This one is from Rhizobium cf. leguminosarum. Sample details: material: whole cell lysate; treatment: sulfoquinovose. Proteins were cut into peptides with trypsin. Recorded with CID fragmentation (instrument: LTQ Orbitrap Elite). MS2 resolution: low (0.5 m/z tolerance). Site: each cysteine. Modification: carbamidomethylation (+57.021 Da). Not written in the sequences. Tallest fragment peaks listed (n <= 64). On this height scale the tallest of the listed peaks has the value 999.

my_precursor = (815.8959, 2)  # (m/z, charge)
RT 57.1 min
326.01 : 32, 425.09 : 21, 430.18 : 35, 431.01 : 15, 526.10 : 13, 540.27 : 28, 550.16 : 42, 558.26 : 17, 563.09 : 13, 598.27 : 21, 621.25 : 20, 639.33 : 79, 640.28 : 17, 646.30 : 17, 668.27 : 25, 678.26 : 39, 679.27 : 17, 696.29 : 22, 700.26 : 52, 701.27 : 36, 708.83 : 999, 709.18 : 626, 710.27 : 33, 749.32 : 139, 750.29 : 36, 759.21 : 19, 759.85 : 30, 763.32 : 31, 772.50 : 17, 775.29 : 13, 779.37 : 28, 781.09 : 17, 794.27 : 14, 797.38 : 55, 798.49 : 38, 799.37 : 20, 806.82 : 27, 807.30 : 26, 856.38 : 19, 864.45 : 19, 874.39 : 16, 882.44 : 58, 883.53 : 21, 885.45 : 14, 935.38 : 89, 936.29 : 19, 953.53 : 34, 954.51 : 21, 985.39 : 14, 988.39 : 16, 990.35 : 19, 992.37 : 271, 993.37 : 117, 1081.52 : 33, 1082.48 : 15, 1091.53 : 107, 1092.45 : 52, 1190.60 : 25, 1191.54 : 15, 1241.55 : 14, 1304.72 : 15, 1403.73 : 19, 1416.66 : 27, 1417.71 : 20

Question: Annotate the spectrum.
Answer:
| m/z | ion |
|---|---|
| 550.16 | y4 |
| 678.26 | y5 +Q |
| 749.32 | y6 +A |
| 935.38 | y7 +W |
| 992.37 | y8 +G |
| 1091.53 | y9 +V |
| 1190.60 | y10 +V |
| 1416.66 | y12 +PE |
| 708.83 | y12^2+ |
| 540.27 | b5 |
| 639.33 | b6 +V |
| 696.29 | b7 +G |
| 882.44 | b8 +W |
| 953.53 | b9 +A |
| 1081.52 | b10 +Q |
| 1241.55 | b11 +C |
| 621.25 | b6-H2O |
| 864.45 | b8-H2O |
| 668.27 | a7 |
| 806.82 | parent-H2O^2+ |
| 640.28 | b6 isotope |
| 679.27 | y5 isotope |
| 750.29 | y6 isotope |
| 883.53 | b8 isotope |
| 936.29 | y7 isotope |
| 954.51 | b9 isotope |
| 993.37 | y8 isotope |
| 1082.48 | b10 isotope |
| 1092.45 | y9 isotope |
| 1191.54 | y10 isotope |
| 1417.71 | y12 isotope |

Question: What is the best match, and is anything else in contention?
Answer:
1. ITPEVVGWAQCQDK (confident)

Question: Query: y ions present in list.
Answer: y4, y5, y6, y7, y8, y9, y10 and y12.